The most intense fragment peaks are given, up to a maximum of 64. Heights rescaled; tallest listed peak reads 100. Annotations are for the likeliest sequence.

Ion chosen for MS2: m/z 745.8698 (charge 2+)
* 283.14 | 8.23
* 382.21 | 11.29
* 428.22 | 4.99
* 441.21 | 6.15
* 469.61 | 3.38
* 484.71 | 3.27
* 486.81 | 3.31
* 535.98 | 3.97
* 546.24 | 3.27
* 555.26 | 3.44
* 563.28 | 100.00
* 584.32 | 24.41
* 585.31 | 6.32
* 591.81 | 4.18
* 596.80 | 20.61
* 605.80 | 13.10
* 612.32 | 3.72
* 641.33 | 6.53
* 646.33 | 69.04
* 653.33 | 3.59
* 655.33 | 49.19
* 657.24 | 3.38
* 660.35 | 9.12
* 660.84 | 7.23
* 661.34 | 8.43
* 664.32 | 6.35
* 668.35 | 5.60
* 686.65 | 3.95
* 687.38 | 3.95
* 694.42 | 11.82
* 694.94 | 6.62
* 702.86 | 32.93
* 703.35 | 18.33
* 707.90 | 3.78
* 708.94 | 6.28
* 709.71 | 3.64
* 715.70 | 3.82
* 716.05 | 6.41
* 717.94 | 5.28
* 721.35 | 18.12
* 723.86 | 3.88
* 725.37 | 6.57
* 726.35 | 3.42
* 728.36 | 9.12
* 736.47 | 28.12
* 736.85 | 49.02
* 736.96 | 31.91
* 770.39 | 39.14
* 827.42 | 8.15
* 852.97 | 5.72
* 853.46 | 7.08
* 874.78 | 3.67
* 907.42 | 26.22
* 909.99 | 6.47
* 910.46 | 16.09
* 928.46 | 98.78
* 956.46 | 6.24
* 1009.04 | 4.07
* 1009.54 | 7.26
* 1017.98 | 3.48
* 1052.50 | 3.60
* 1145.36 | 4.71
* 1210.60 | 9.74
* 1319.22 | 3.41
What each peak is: 563.28 [y5] | 664.32 [y6 +T] | 721.35 [y7 +G] | 907.42 [y8 +W] | 653.33 [y13^2] | 428.22 [b6] | 584.32 [b8 +GV] | 770.39 [b9 +W] | 827.42 [b10 +G] | 928.46 [b11 +T] | 1210.60 [b14 +PGQ] | 605.80 [b14^2] | 655.33 [b15^2 +V] | 646.33 [y6-H2O] | 703.35 [y7-H2O] | 910.46 [b11-H2O] | 596.80 [b14-H2O^2] | 283.14 [int PGQ] | 382.21 [int PGQV]
Candidate sequences:
* GGAGGKGVWGTPGQVY, confident
Modified residues: none; Precursor error: -4.2 ppm; Bond coverage: 8 of 15; Source protein: Programmed cell death protein 4 (PDCD4, Q53EL6); Protein positions: 116-131

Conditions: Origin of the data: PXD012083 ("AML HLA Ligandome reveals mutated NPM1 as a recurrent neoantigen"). The material is from Homo sapiens. Experimental condition: material: peripheral blood mononuclear cells; clinical group: acute myeloid leukemia; extract: HLA-bound peptides (immunoprecipitation). These are peptides measured without any protease digest. Fragmented by CID.